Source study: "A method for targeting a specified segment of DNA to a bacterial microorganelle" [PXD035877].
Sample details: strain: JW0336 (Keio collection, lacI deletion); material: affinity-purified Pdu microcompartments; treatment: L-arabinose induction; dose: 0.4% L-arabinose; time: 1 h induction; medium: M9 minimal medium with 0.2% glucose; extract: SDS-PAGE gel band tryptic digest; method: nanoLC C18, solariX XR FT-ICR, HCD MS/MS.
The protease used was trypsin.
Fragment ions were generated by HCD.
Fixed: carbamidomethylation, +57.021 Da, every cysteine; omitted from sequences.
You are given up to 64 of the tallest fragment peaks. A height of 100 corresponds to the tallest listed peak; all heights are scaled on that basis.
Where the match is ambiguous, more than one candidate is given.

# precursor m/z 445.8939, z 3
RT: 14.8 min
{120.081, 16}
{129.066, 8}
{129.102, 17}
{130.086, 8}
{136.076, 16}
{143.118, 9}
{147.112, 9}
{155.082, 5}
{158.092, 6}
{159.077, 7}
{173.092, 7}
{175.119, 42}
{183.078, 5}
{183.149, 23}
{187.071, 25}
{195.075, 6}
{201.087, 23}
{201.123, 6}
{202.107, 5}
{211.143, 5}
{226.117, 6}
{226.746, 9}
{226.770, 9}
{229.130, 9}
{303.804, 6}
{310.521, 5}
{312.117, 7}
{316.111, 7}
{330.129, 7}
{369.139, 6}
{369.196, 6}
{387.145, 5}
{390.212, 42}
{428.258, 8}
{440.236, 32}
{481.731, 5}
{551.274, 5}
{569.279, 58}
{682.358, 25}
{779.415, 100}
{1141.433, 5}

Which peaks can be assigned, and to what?
y1+ (175.119), y3+ (369.196), y4+ (440.236), y5+ (569.279), y6+ (682.358), y7+ (779.415), y7++ (390.212), b2+ (129.066), y1-NH3+ (158.092), y5-H2O+ (551.274), b4-H2O+ (369.139), internal GE-CO (159.077), internal EA-CO (173.092), internal EA-H2O (183.078), internal PL-CO (183.149), internal GE (187.071), internal EA (201.087), internal PL (211.143), internal EEA-H2O (312.117), internal GEE (316.111), internal EEA (330.129)

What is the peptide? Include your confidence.
1) AGEEAVPLEAGHR - 99%

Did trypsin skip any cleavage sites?
The peptide contains none.

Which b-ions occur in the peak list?
b2.

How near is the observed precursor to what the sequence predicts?
The calculated m/z equals 445.8932; accordingly, the error equals +1.5 ppm.

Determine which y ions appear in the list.
y1, y3, y4, y5, y6 and y7.